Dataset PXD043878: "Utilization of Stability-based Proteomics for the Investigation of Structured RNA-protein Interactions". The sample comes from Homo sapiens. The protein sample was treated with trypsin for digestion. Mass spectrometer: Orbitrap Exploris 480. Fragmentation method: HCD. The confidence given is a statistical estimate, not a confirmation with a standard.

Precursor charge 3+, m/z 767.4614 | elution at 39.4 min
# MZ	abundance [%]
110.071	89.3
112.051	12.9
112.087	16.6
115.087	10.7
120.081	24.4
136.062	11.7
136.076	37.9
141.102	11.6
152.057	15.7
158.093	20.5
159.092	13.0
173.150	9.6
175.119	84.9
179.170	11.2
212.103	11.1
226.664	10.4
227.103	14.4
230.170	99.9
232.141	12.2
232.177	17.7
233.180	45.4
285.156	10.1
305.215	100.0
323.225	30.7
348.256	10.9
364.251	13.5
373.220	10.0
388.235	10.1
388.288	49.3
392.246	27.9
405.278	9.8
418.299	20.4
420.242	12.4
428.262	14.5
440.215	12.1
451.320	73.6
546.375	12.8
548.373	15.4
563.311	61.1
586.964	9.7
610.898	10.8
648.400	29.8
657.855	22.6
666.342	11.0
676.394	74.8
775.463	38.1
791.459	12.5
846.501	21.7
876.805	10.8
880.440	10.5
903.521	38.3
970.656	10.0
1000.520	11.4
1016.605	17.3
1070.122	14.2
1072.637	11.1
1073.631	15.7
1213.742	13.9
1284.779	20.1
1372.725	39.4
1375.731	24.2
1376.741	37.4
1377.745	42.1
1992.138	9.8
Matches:
* (+304.21)-SGNIVAGIANESK(+304.21)K(+304.21) | high
Elemental formula: C82[13C]21H177N21[15N]6O30
Monoisotopic mass: 2299.3681 Da
Matched intensity: 34%
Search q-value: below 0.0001
Species: Homo sapiens
Precursor neutral mass: 2299.362 Da
Residues whose order the peaks leave open: G2-N3, N10-E11, S12-K13
Fragment assignments: 451.320: y1, 970.656: y3, 1213.742: y5, 1284.779: y6, 392.246: b1, 563.311: b3, 676.394: b4, 775.463: b5, 846.501: b6, 903.521: b7, 1016.605: b8, 364.251: a1, 648.400: a4, 285.156: internal GNI, 305.215: whole tag